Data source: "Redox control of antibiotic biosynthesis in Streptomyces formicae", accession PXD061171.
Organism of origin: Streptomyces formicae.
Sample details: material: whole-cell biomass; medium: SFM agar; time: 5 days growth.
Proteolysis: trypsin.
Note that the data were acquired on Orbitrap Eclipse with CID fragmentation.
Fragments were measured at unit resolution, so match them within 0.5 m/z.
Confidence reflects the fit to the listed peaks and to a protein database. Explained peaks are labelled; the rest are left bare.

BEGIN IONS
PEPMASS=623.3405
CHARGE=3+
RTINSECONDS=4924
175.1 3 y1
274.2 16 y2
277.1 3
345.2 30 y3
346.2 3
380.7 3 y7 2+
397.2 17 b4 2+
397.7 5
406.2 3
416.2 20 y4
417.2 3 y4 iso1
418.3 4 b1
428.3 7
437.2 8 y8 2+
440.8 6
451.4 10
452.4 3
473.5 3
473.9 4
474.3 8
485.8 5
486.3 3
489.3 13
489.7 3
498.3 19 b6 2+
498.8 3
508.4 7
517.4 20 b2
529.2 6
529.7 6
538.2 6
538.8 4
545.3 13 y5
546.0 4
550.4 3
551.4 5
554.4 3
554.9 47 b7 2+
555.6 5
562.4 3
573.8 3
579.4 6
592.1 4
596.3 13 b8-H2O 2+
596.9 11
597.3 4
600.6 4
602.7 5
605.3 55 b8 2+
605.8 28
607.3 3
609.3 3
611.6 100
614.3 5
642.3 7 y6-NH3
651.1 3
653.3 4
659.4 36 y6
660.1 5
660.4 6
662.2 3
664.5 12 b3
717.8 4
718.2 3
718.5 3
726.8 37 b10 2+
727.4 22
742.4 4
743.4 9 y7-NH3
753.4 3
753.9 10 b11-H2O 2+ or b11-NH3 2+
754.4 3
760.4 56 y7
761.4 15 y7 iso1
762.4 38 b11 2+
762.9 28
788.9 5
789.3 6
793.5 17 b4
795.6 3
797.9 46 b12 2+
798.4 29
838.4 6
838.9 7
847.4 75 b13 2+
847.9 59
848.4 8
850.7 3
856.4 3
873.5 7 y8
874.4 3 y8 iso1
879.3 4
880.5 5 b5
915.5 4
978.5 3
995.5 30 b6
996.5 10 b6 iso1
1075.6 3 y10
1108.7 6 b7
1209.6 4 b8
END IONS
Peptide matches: {"(tmtpro)-LVFESDLTNEAAVR": "firm"}
Modifications: a TMTpro tag on the N-terminus | Chemical formula: C76[13C]7H135N19[15N]2O27 | Share of listed intensity explained: 56% | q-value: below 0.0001 | From protein: Transcriptional regulator, TetR family (KY5_5278c, A0A291QFK6) | Protein's organism: Streptomyces formicae | Stretches of unproven order: none